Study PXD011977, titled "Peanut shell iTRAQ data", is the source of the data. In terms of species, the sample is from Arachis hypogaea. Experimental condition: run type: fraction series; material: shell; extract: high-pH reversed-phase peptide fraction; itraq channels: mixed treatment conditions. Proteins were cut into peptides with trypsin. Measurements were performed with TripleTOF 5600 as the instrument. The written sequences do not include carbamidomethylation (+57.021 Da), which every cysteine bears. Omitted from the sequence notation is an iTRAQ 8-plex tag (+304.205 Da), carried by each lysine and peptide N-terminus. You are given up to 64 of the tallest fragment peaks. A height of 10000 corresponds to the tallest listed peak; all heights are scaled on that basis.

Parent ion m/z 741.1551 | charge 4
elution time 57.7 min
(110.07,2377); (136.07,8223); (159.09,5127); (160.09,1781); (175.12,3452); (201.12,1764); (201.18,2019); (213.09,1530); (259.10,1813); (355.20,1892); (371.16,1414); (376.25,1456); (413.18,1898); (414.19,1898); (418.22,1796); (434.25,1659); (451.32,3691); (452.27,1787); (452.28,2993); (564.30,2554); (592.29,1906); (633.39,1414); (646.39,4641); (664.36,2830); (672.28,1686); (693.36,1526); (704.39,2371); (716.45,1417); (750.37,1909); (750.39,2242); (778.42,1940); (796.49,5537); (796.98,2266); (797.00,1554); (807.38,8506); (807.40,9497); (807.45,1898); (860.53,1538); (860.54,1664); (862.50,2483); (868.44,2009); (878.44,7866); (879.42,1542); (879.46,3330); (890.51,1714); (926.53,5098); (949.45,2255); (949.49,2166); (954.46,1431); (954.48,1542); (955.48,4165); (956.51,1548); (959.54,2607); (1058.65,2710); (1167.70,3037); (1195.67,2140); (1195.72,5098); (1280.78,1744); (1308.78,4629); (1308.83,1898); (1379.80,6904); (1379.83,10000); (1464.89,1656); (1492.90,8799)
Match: EVLLTPTHLAIVLEYASGGELFER (prob. 98%)
Elemental formula: C129[13C]7H217N32[15N]O40 | Theoretical neutral mass: 2960.6166 Da | Matched intensity: 31% | Taxon: Arachis hypogaea
Fragment ions:
b10	1379.83
y7	807.40
b11	1492.90
b12^2+	796.49
b8	1195.72
b9	1308.78
y1	175.12
b7	1058.65
imm H	110.07
y6	750.37
a9	1280.78
b5	860.54
b1	434.25
y5	693.36